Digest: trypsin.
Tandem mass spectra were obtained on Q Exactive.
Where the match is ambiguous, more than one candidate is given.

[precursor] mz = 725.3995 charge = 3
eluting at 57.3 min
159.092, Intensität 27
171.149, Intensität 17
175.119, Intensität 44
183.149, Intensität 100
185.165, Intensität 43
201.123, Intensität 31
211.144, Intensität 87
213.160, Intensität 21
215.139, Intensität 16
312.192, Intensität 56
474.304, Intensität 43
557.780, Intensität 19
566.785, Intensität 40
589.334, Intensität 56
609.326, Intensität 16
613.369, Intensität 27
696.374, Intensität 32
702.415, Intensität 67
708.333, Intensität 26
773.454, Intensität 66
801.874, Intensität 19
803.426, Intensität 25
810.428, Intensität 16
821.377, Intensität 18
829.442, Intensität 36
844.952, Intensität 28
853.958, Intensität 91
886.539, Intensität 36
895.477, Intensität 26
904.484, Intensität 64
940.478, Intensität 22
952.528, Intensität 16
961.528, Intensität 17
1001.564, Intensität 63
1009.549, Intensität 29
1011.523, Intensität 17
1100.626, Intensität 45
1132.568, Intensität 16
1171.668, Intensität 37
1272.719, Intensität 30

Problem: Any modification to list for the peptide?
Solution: The answer is no.

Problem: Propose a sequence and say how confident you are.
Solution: GVPLTPAEHTAVDLALDVVTR (0.99)

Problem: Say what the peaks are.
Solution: y(1) (175.119), y(4) (474.304), y(5) (589.334), y(6) (702.415), y(7) (773.454), y(8) (886.539), y(9) (1001.564), y(10) (1100.626), y(11) (1171.668), y(12) (1272.719), y(16)^2 (853.958), y(17)^2 (904.484), y(19)^2 (1009.549), y(16)-18^2 (844.952), y(17)-18^2 (895.477), internal PL-28 (183.149), internal VT (201.123), internal PL (211.144), internal LT (215.139), internal PLT (312.192), internal PLTPAE (609.326)

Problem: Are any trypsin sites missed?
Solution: Zero.